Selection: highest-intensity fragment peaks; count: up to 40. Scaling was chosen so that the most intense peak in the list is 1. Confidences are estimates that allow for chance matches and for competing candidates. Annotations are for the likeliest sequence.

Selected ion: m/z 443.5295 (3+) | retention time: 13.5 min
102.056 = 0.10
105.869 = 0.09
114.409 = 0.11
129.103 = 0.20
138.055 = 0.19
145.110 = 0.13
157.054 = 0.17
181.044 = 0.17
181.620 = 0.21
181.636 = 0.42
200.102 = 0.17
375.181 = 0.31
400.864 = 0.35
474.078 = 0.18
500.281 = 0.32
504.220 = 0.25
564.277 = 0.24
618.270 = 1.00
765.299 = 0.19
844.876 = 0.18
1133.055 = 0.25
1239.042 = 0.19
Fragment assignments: 618.27 [b6]; 500.28 [y5-64]; 375.18 [b3]; 504.22 [b4]; 564.28 [y5]; 129.10 [y1-18]; 765.30 [b7]; 102.06 [immonium E]
Matches:
1. RSMEGGM[Oxidation]AQAM[Oxidation]K: 90%
Theoretical neutral mass: 1327.5683 Da | Mass error: -1.2 ppm | Backbone bonds with an ion: 4 of 11 | Observed mass: 1327.567 Da

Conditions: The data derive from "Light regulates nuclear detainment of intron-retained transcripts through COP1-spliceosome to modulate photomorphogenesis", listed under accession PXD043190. Species of origin: Arabidopsis thaliana. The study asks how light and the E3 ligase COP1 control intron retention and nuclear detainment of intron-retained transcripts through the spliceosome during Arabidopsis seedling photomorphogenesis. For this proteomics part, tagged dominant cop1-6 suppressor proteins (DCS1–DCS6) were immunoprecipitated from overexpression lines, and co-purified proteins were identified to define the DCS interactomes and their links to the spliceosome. Digestion was done with trypsin. MS2 spectra: HCD, acquired on Orbitrap Fusion.